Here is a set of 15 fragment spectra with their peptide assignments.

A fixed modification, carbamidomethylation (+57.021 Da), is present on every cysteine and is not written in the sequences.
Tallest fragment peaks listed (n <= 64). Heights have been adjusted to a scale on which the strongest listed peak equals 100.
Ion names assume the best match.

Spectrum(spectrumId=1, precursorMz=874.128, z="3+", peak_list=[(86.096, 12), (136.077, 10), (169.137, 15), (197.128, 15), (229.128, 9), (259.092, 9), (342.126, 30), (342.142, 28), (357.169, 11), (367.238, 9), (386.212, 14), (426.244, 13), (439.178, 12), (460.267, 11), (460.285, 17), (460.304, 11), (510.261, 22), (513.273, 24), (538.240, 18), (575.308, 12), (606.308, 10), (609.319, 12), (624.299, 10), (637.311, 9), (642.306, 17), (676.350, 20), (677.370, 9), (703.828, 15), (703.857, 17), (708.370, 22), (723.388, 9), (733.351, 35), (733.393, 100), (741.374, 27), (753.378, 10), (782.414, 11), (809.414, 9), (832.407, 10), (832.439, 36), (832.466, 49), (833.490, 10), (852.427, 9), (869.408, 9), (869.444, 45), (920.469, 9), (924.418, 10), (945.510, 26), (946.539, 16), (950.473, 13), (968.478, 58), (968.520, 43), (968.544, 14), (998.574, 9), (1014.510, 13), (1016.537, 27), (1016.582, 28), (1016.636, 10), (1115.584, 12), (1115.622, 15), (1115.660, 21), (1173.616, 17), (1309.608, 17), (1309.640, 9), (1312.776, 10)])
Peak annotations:
460.285	y4+
575.308	y5+
676.350	y6+
733.393	y7+
832.439	y8+
1016.582	y10+
1115.660	y11+
513.273	b6+
642.306	b7+
741.374	b8+
869.444	b9+
968.520	b10+
1309.640	b13+
998.574	y10-H2O+
624.299	b7-H2O+
852.427	b9-NH3+
367.238	int. PVVA
86.096	L/I immonium
Peptide candidates:
1) SPTGAVEVQVPEDPVVALVGTDATLR | 98%
Monoisotopic mass: 2619.3756 Da; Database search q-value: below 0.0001

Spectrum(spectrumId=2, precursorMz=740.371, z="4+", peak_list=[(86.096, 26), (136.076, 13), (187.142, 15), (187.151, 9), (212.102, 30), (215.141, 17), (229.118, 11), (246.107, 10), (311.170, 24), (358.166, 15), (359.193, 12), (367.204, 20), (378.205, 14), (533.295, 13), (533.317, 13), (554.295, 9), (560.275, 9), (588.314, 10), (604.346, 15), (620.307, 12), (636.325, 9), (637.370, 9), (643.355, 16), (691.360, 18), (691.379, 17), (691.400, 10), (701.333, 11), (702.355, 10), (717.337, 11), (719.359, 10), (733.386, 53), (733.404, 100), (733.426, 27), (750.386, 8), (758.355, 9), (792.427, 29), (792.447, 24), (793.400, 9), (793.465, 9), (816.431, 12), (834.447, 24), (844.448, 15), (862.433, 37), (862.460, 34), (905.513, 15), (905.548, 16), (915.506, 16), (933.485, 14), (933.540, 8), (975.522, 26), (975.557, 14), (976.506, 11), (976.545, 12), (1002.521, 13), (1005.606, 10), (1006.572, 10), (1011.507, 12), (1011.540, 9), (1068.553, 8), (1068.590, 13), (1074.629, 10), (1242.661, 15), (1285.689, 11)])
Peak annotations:
604.346	y6+
691.379	y7+
792.427	y8+
905.513	y9+
793.400	y16++
246.107	b3+
359.193	b4+
976.506	y20-H2O++
86.096	L/I immonium
136.076	Y immonium
Peptide candidates:
1) SGTISTSAAAAAAALEASNASSYLTSASSLAR | 90%
Monoisotopic mass: 2957.4578 Da; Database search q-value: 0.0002

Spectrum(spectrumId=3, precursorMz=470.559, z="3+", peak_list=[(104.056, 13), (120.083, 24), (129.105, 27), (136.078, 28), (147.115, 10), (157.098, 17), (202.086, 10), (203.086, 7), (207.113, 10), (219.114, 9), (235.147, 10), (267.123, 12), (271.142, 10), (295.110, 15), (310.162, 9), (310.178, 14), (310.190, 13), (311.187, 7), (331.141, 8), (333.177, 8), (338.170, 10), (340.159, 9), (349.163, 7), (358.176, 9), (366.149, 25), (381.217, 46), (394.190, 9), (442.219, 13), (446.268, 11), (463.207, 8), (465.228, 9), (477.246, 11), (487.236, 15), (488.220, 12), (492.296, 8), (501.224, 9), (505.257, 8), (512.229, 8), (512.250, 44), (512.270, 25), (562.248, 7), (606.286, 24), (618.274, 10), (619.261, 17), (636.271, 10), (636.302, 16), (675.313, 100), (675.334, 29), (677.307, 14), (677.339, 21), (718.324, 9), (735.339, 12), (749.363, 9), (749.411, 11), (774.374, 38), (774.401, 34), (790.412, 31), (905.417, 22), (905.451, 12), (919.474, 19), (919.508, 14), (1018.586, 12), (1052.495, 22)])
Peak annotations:
147.115	y1+
310.178	y2+
381.217	y3+
512.250	y4+
675.313	y5+
774.374	y6+
905.417	y7+
1052.495	y8+
157.098	b2+
271.142	b3+
358.176	b4+
636.271	b6+
735.339	b7+
340.159	b4-H2O+
487.236	b5-H2O+
488.220	b5-NH3+
618.274	b6-H2O+
619.261	b6-NH3+
718.324	b7-NH3+
203.086	int. MA
295.110	int. YM
366.149	int. SFM
104.056	M immonium
120.083	F immonium
136.078	Y immonium
Peptide candidates:
1) GVNSFMVYMAYK | 99%
Monoisotopic mass: 1408.6519 Da; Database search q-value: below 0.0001

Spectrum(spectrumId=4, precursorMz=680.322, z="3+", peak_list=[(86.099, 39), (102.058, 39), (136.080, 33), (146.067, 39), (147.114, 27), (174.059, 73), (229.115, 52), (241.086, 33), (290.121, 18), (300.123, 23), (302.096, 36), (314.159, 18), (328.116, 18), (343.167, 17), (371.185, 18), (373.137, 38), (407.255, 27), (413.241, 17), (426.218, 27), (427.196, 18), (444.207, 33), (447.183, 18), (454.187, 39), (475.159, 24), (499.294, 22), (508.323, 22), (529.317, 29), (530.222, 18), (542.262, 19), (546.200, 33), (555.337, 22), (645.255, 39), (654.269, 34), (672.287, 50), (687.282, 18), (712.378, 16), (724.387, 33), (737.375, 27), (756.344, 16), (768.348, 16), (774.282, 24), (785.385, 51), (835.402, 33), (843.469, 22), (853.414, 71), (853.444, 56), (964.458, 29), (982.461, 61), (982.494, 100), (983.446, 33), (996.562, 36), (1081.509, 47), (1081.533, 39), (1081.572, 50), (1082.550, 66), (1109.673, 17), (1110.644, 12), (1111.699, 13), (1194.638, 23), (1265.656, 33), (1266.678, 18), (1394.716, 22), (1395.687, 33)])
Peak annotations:
147.114	y1+
724.387	y6+
853.444	y7+
982.461	y8+
1081.533	y9+
1194.638	y10+
1265.656	y11+
1394.716	y12+
174.059	b1+
645.255	b6+
774.282	b7+
964.458	y8-H2O+
302.096	int. EGD
373.137	int. EGDA
413.241	int. VEAI
86.099	L/I immonium
Peptide candidates:
1) (+42.01)-MEGDAVEAIVEESETFIK | 99%
Monoisotopic mass: 2037.9453 Da; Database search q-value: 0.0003

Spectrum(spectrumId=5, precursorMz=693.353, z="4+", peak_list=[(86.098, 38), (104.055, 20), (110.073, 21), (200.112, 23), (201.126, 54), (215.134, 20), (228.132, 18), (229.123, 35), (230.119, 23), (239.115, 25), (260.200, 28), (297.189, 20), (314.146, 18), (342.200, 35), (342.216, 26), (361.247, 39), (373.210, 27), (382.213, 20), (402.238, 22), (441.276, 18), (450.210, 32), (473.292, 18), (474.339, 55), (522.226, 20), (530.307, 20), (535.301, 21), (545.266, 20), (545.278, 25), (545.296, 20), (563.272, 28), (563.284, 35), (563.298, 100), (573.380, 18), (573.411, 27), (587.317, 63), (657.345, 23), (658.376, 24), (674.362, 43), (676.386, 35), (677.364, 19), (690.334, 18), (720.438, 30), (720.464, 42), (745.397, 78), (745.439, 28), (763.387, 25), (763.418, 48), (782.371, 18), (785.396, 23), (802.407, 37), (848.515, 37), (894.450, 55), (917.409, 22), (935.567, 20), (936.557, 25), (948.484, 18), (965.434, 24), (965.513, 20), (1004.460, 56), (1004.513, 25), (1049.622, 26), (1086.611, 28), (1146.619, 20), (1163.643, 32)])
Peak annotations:
260.200	y2+
361.247	y3+
474.339	y4+
573.411	y5+
720.464	y6+
848.515	y7+
935.567	y8+
1049.622	y9+
1163.643	y10+
1004.513	y18++
239.115	b2+
450.210	b5+
563.298	b6+
676.386	b7+
763.418	b8+
382.213	b8++
894.450	b9+
965.513	b10+
1146.619	y10-NH3+
545.278	b6-H2O+
658.376	b7-H2O+
745.397	b8-H2O+
373.210	b8-H2O++
535.301	a6+
201.126	int. LS
314.146	int. ANQ
86.098	L/I immonium
104.055	M immonium
110.073	H immonium
Peptide candidates:
1) HTGPGLLSMANQGQNTNNSQFVITLK | 90%
Monoisotopic mass: 2769.3868 Da; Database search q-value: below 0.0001

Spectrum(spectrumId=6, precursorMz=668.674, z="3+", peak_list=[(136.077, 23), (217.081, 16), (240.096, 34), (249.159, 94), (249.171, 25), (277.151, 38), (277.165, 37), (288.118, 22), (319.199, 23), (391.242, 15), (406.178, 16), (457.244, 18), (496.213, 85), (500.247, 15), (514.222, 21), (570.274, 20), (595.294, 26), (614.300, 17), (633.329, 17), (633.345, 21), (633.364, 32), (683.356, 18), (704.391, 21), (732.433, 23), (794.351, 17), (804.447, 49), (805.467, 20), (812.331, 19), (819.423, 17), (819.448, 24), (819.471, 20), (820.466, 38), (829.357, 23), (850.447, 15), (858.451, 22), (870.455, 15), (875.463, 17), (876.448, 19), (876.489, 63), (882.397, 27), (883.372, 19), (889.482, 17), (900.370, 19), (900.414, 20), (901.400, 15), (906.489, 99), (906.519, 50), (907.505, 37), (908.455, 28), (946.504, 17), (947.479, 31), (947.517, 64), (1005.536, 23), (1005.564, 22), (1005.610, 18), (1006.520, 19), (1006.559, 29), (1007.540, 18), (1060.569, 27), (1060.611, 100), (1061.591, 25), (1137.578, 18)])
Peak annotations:
319.199	y3+
633.364	y6+
732.433	y7+
819.448	y8+
906.489	y9+
1005.564	y10+
514.222	b5+
829.357	b8+
900.414	b9+
889.482	y9-NH3+
240.096	b2-H2O+
496.213	b5-H2O+
595.294	b6-H2O+
812.331	b8-NH3+
882.397	b9-H2O+
883.372	b9-NH3+
288.118	int. SEA
Peptide candidates:
1) EQANAVSEAVVSSVNTVATK | 90%
Monoisotopic mass: 2003.0171 Da; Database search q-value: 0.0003

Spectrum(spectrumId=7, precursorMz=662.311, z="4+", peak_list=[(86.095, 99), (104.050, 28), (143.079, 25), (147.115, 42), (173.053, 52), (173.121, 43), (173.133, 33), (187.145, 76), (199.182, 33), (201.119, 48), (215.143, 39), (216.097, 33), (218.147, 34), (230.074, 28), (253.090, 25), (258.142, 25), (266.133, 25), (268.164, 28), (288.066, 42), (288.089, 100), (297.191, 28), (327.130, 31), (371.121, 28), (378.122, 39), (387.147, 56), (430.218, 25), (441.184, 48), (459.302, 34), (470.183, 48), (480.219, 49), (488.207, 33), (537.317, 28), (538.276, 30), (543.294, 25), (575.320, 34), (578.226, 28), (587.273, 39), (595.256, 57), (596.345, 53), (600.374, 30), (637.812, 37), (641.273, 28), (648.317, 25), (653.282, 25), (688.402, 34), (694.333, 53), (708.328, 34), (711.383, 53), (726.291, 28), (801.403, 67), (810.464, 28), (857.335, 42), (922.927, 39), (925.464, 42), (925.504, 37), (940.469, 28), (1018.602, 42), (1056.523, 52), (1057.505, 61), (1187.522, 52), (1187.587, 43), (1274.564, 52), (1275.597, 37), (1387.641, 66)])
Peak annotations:
147.115	y1+
218.147	y2+
596.345	y5+
711.383	y6+
925.464	y8+
1056.523	y9+
1187.522	y10+
1274.564	y11+
1387.641	y12+
694.333	y12++
801.403	y14++
922.927	y17++
173.053	b2+
387.147	b4+
488.207	b5+
587.273	b6+
201.119	y2-NH3+
470.183	b5-H2O+
480.219	int. VDHQ
86.095	L/I immonium
104.050	M immonium
Peptide candidates:
1) DGDVTVTNDGATILSMMDVDHQIAK | 99%
Monoisotopic mass: 2645.2313 Da; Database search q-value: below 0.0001

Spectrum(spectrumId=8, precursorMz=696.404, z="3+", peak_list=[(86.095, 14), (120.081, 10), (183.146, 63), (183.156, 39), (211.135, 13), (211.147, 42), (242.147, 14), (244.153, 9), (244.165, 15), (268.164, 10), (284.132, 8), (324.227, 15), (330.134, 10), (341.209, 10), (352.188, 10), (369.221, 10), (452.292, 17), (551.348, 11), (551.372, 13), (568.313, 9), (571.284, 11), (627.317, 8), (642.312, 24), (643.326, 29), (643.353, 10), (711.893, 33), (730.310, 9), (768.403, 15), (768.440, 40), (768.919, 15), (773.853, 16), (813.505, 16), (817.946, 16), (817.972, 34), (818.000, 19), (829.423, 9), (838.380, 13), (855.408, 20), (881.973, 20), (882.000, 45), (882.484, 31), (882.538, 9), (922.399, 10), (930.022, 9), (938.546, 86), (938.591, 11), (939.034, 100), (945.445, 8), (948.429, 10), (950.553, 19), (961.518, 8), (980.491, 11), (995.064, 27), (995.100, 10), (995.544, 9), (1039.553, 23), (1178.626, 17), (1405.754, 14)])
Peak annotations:
369.221	y3+
627.317	y6+
829.423	y8+
1039.553	y10+
711.893	y13++
768.440	y14++
817.972	y15++
882.000	y16++
938.546	y17++
995.100	y18++
211.147	b2+
324.227	b3+
452.292	b4+
551.348	b5+
1178.626	y11-NH3+
1405.754	y13-NH3+
930.022	y17-NH3++
183.146	a2+
86.095	L/I immonium
Peptide candidates:
1) PILQVINIRPITTGNSPPR with an M+1 precursor | 90%
Monoisotopic mass: 2085.2059 Da

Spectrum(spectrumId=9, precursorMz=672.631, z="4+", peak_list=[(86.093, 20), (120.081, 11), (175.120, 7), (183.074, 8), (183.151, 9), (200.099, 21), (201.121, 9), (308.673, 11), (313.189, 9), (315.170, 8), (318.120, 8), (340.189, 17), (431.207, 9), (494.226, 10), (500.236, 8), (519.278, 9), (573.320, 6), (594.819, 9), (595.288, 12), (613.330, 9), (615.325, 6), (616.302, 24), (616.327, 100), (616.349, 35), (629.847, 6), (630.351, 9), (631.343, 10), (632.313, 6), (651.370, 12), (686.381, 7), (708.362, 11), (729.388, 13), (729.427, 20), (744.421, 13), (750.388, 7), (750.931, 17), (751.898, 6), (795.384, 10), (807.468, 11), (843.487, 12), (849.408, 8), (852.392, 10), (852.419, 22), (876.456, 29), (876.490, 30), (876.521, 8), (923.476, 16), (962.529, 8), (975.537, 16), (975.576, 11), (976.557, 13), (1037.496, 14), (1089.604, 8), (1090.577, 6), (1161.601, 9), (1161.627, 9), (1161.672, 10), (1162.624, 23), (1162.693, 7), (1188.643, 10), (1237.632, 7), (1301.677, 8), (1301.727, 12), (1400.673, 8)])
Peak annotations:
175.120	y1+
519.278	y4+
616.327	y5+
308.673	y5++
876.490	y7+
975.537	y8+
200.099	b2+
313.189	b3+
1161.627	b11+
629.847	b12++
686.381	b13++
807.468	b15++
318.120	y2-NH3+
431.207	y3-NH3+
183.074	b2-NH3+
340.189	int. PIE
120.081	F immonium
630.351	b12++ isotope
Peptide candidates:
1) AQLVVIAHDVDPIELVVFLPALCR | 90%
Monoisotopic mass: 2686.4880 Da; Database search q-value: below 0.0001

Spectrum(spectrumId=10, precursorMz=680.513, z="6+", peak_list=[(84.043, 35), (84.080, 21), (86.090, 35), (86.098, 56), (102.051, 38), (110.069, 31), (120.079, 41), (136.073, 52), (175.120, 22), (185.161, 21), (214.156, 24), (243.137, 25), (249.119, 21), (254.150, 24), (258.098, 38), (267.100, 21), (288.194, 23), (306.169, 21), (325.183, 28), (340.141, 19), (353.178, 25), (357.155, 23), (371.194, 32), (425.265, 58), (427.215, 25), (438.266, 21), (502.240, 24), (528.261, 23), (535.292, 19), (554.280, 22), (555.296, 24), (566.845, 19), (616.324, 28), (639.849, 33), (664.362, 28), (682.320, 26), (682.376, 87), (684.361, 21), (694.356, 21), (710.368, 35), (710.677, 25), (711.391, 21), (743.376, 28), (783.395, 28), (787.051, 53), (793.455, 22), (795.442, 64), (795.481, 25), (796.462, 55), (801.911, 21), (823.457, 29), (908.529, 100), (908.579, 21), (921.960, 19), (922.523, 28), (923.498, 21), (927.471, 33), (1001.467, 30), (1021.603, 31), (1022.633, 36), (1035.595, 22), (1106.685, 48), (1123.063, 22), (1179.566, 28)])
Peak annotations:
175.120	y1+
425.265	y3+
682.376	y5+
795.442	y6+
908.529	y7+
1021.603	y8+
710.368	b6+
823.457	b7+
922.523	b8+
1035.595	b9+
801.911	b14++
710.677	b18+++
1179.566	b20++
664.362	y5-H2O+
371.194	int. LEQ
84.080	K-NH3 immonium
86.098	L/I immonium
110.069	H immonium
120.079	F immonium
Peptide candidates:
1) KPCPVQIVLAHEDDHNFELDEEALEQILLQEHIR | 90%
Monoisotopic mass: 4077.0266 Da; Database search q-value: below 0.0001

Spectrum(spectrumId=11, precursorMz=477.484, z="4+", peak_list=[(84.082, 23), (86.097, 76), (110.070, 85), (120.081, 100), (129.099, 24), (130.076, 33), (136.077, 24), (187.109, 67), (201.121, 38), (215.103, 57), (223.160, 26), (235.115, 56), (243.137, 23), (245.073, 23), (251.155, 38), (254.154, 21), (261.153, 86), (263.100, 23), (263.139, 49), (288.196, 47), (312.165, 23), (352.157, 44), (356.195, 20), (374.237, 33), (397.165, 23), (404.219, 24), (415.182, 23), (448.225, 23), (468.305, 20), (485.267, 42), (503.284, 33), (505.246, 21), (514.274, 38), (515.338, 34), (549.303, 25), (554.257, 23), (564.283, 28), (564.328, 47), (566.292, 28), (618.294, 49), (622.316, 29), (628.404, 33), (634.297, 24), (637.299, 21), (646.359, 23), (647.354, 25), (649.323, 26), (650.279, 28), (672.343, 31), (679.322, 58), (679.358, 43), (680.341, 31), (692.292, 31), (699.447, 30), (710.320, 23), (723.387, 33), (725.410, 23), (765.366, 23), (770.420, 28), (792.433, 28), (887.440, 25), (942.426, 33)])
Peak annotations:
261.153	y2+
374.237	y3+
503.284	y4+
618.294	y5+
765.366	y6+
215.103	b2+
942.426	b8+
485.267	y4-H2O+
243.137	y4-H2O++
187.109	a2+
86.097	L/I immonium
110.070	H immonium
120.081	F immonium
Peptide candidates:
1) VDEFVTHNLSFDEINK | 90%
Monoisotopic mass: 1905.9109 Da; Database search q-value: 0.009

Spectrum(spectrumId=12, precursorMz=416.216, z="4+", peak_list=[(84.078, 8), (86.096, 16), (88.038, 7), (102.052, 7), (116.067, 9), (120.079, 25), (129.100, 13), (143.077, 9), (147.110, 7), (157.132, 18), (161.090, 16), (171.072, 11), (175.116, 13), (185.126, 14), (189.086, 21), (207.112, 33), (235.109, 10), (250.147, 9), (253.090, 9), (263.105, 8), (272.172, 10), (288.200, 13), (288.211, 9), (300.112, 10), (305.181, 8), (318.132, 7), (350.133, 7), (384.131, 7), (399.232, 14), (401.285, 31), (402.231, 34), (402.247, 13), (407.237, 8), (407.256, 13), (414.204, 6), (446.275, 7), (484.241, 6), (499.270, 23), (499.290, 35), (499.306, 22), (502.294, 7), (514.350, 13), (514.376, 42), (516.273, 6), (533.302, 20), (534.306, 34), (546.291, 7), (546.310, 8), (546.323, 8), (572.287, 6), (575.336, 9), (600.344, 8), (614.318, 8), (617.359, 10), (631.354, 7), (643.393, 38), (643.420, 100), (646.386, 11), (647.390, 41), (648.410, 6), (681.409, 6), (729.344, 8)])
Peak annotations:
305.181	y3+
402.231	y4+
614.318	y6+
729.344	y7+
499.290	b5+
250.147	b5++
600.344	b6+
86.096	L/I immonium
88.038	D immonium
120.079	F immonium
Peptide candidates:
1) LKGEATVSFDDPPSAK | 90%
Monoisotopic mass: 1660.8308 Da; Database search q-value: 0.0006

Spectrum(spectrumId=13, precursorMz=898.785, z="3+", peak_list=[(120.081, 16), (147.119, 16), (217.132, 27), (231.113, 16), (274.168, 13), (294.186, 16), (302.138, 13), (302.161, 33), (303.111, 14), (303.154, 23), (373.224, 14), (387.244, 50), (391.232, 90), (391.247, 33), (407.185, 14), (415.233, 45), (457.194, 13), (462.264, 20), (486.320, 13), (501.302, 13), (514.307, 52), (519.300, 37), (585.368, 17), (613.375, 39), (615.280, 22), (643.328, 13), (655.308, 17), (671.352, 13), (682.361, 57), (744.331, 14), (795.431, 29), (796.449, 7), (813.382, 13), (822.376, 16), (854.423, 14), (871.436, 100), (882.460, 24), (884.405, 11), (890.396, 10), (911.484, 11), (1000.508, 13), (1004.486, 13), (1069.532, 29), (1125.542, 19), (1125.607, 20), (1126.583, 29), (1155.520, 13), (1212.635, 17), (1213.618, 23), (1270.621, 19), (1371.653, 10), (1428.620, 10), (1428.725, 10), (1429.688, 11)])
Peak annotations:
294.186	y2+
391.232	y3+
462.264	y4+
519.300	y5+
682.361	y6+
795.431	y7+
882.460	y8+
1125.542	y11+
813.382	y17++
613.375	b6+
373.224	y3-H2O+
890.396	y19-H2O++
585.368	a6+
415.233	int. PGFI
120.081	F immonium
Peptide candidates:
1) VVPGFIVQGGDPTGTGSGGESIYGAPFK | 90%
Monoisotopic mass: 2693.3337 Da; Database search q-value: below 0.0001

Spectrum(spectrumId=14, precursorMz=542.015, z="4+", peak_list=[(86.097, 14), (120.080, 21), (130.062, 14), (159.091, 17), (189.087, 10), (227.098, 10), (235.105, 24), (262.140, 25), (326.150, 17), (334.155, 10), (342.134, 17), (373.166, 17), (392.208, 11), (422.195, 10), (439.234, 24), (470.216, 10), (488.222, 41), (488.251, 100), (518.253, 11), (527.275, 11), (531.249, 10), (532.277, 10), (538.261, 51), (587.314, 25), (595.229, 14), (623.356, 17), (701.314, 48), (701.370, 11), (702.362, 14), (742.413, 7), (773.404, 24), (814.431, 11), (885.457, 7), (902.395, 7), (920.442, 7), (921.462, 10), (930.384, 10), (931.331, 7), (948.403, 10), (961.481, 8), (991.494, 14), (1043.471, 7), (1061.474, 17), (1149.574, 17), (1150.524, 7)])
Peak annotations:
262.140	y2+
587.314	y5+
920.442	y7+
991.494	y8+
948.403	b9+
1061.474	b10+
373.166	y3-H2O+
470.216	y4-H2O+
930.384	b9-H2O+
1043.471	b10-H2O+
235.105	a2+
326.150	int. PGGN
342.134	int. PED
439.234	int. PGGNI
86.097	L/I immonium
120.080	F immonium
159.091	W immonium
Peptide candidates:
1) DFSWSPGGNIIAFWVPEDK | 90%
Monoisotopic mass: 2164.0266 Da; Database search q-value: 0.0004

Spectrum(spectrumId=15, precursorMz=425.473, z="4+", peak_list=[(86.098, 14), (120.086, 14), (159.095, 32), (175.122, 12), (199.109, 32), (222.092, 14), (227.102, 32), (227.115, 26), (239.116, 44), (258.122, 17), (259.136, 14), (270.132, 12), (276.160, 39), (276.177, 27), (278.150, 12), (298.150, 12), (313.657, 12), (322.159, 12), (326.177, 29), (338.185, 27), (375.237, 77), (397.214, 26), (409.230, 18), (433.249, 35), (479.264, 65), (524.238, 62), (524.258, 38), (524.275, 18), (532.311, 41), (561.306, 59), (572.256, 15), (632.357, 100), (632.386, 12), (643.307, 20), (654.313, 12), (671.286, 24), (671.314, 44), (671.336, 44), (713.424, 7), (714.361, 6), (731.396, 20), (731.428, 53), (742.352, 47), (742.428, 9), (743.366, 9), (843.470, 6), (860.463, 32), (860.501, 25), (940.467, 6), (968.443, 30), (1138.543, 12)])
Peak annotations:
175.122	y1+
375.237	y3+
561.306	y4+
632.357	y5+
731.428	y6+
860.463	y7+
479.264	y8++
239.116	b2+
338.185	b3+
524.238	b5+
671.314	b6+
742.352	b7+
968.443	b9+
1138.543	b11+
259.136	y2-NH3+
714.361	a7+
199.109	int. PE-CO
227.102	int. PE
258.122	int. AW
Peptide candidates:
1) THVADFAPEVAWVTR | 99%
Monoisotopic mass: 1697.8526 Da; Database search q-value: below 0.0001

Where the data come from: Sampled organism(s): Homo sapiens. The enzyme used for digestion was trypsin. Spectra were acquired on TripleTOF 5600.